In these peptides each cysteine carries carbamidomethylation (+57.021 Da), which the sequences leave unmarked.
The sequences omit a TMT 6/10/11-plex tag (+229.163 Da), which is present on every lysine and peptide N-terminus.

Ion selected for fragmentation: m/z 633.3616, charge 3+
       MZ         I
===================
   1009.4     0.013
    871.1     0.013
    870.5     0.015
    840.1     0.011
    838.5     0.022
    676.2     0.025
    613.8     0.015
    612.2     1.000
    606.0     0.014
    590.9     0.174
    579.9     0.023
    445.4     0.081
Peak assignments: y4 2+ at 445.4, y7 2+ +AM(+15.99)D at 612.2, b4 at 676.2, b7 +AM(+15.99)D at 1009.4
Likeliest peptide: M(+15.99)IADAM(+15.99)DKVGK (low)
Observed mass: 1897.063 Da

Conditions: Source organism: Paulinella chromatophora. The sample: material: cells; channels: 10 differential centrifugation fractions plus whole cell lysate. Peptides were produced with trypsin as the protease. The instrument was Orbitrap Fusion Lumos, and the fragmentation method was CID. MS2 resolution: low (0.5 m/z tolerance).